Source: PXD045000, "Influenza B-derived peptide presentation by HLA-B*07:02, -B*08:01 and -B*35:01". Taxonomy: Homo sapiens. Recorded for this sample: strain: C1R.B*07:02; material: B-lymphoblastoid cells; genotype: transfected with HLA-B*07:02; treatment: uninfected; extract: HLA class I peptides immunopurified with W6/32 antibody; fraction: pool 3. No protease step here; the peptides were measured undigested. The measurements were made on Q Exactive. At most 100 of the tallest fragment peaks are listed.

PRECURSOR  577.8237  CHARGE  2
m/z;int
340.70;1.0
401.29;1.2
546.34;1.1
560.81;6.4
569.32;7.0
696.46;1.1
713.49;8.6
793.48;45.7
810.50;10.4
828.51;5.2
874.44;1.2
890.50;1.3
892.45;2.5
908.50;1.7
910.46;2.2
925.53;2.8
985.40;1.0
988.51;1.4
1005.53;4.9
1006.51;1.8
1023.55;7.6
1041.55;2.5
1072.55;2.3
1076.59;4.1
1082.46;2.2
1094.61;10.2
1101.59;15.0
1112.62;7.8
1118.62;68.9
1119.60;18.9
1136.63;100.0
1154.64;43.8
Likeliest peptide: NPDDRRRLL (probable, 90%)
Modified residues: none; Theoretical neutral mass: 1153.6316 Da; Error: +1.1 ppm; Intensity explained: 23%; Measured neutral mass: 1153.633 Da
Fragment assignments: 401.29 (y3) | 713.49 (y5) | 828.51 (y6) | 910.46 (b7) | 1023.55 (b8) | 696.46 (y5-NH3) | 810.50 (y6-H2O) | 925.53 (y7-H2O) | 892.45 (b7-H2O) | 1005.53 (b8-H2O) | 1006.51 (b8-NH3) | 1154.64 (precursor)